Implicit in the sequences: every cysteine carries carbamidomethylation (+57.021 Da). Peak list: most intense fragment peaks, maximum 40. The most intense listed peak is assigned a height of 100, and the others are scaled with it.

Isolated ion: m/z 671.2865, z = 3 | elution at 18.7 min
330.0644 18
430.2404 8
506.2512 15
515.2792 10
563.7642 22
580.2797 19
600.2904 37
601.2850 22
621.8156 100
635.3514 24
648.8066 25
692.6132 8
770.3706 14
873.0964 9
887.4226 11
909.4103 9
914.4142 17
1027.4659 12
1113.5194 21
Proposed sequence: S[Phospho]PVGKS[Phospho]PPSTGSTYGSSQK
Est. probability: 0.70
Other contenders: S[Phospho]PVGKSPPS[Phospho]TGSTYGSSQK (0.05); SPVGKS[Phospho]PPS[Phospho]TGSTYGSSQK (0.05); other (0.20)
These differ only in where the modification sits.
Protein: Thyroid hormone receptor-associated protein 3 (THRAP3, Q9Y2W1) | Measured neutral mass: 2010.838 Da
Identified fragments (top candidate):
506.2512	y5
600.2904	y12 2+
648.8066	y13 2+
770.3706	y7
914.4142	y9

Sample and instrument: Biological source: Homo sapiens. enzyme=trypsin. These spectra were measured on Q Exactive.